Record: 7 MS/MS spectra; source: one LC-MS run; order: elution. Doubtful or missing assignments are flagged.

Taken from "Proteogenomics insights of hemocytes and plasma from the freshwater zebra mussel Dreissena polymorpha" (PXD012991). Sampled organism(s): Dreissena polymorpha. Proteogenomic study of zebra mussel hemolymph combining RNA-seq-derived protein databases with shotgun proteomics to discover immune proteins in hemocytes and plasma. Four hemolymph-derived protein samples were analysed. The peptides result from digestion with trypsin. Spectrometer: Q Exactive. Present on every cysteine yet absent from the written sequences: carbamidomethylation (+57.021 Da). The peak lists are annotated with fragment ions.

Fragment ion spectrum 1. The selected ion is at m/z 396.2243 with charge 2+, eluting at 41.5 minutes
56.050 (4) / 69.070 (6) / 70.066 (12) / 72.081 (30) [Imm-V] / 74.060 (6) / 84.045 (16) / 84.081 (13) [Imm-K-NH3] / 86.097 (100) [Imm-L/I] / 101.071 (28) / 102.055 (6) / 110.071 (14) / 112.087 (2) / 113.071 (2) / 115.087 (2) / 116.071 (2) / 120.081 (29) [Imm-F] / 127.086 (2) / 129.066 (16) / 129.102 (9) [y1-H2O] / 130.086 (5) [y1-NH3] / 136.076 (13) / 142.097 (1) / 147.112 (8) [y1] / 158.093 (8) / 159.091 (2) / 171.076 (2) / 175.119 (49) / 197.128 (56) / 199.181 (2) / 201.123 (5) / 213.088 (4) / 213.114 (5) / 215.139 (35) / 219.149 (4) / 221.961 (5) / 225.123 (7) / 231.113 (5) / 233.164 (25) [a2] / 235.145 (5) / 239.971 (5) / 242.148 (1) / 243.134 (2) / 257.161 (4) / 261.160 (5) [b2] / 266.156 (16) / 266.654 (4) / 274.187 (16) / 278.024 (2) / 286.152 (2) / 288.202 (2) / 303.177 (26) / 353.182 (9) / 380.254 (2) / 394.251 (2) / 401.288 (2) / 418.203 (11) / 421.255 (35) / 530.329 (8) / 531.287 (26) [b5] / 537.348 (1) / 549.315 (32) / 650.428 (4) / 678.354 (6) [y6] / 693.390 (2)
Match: LFGNVNK
Chance of being right: 0.25

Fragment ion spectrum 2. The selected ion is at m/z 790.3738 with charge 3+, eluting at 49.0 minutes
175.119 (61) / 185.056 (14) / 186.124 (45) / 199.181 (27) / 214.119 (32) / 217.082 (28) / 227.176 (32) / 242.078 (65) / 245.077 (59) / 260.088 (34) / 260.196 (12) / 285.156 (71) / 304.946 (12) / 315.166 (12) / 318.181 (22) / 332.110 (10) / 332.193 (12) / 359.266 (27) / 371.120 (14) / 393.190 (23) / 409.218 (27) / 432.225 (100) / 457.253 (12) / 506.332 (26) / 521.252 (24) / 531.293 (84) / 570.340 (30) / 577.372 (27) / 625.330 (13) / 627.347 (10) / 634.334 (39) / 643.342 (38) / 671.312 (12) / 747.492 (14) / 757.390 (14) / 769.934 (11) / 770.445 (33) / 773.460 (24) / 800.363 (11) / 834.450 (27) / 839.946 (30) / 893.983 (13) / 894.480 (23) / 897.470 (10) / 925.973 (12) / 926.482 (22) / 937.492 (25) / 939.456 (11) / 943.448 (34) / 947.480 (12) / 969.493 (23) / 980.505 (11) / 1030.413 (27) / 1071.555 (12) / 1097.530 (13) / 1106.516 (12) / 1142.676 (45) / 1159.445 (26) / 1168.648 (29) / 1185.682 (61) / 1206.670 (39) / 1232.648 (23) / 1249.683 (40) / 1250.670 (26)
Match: none found

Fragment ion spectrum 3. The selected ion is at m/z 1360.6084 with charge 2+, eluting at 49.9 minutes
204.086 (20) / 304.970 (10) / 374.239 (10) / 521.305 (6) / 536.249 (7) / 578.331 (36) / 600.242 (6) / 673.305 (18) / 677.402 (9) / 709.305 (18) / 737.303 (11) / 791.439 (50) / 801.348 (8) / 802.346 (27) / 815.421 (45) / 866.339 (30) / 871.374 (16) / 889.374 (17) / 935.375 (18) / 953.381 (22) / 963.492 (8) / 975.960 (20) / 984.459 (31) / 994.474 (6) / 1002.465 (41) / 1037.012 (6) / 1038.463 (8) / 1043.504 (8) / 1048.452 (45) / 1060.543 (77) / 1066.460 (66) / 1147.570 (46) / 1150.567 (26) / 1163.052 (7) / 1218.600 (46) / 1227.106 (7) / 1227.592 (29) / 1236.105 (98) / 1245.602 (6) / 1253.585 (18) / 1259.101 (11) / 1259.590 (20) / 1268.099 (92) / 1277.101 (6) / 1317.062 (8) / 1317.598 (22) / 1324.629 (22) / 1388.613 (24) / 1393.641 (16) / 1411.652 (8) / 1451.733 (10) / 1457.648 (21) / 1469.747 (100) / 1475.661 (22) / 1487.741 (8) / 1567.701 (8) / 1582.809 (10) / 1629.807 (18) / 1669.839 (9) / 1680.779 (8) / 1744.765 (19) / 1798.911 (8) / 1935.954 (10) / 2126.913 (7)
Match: no peptide assigned

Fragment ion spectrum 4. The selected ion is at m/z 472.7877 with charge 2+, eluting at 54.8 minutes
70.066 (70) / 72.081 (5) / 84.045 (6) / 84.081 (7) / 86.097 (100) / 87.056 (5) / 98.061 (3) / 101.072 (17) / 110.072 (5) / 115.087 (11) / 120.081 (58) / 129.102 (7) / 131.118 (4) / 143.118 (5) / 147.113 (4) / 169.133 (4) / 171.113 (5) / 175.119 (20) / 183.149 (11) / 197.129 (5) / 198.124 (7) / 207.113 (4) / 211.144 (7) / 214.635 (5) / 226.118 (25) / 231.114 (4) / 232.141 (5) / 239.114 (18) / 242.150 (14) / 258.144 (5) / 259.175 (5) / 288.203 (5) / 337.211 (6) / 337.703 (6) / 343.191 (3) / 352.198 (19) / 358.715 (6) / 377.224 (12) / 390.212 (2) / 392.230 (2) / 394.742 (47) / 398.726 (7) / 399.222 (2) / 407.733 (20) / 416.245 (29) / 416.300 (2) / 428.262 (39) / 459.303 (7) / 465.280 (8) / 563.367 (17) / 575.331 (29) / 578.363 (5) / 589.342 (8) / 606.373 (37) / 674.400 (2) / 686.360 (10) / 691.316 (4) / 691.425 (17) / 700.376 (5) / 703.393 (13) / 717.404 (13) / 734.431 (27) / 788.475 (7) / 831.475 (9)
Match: not identified

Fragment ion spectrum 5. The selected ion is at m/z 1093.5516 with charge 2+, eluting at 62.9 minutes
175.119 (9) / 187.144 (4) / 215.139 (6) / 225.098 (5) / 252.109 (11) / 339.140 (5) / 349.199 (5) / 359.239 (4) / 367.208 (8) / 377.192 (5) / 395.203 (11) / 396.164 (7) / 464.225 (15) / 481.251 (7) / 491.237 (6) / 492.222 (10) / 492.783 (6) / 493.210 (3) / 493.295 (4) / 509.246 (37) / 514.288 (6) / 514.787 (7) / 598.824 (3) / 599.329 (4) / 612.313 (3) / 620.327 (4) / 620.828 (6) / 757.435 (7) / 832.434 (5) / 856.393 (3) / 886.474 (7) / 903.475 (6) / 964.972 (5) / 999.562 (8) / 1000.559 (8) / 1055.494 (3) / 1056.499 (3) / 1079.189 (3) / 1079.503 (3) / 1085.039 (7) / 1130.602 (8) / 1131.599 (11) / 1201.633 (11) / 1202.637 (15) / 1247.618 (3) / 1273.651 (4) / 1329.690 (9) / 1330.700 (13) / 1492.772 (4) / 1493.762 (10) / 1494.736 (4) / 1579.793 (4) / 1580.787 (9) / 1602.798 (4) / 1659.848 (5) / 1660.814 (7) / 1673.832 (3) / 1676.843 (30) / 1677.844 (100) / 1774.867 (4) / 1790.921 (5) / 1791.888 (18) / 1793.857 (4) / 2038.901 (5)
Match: no peptide assigned

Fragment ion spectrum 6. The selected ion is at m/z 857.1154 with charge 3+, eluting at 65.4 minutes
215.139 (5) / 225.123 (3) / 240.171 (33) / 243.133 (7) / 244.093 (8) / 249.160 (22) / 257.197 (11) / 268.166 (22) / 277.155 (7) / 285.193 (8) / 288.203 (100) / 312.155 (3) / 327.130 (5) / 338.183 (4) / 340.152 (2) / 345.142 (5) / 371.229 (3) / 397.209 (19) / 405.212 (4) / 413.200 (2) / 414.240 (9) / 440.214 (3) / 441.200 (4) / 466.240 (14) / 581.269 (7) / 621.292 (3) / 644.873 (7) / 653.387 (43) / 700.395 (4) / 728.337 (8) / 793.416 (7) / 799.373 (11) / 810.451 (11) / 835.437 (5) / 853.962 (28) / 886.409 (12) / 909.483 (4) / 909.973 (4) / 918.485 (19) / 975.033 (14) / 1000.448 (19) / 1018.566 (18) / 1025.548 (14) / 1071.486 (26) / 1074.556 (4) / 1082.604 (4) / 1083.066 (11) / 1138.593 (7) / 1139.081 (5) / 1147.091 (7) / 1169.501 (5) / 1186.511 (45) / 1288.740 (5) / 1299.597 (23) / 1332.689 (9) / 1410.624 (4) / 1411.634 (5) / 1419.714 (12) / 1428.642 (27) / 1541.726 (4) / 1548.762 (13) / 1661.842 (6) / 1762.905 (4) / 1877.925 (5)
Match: none found

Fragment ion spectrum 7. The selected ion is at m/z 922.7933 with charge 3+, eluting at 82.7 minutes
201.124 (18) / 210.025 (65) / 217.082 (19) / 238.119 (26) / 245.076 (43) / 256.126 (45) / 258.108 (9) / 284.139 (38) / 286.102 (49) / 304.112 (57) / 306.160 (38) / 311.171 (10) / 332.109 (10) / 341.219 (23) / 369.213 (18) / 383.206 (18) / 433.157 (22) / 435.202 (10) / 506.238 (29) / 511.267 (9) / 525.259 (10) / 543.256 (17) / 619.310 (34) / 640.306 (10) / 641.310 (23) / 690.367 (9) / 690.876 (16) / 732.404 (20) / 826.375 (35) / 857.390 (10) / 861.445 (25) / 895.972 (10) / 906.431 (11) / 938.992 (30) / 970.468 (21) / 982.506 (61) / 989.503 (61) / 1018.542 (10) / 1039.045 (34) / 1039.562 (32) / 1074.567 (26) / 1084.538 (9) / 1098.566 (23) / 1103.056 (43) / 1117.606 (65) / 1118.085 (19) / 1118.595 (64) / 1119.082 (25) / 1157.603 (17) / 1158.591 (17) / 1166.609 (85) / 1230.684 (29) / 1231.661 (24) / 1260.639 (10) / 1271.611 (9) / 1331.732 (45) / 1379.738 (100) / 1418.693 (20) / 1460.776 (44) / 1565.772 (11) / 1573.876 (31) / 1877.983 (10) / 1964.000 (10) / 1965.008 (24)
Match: unidentified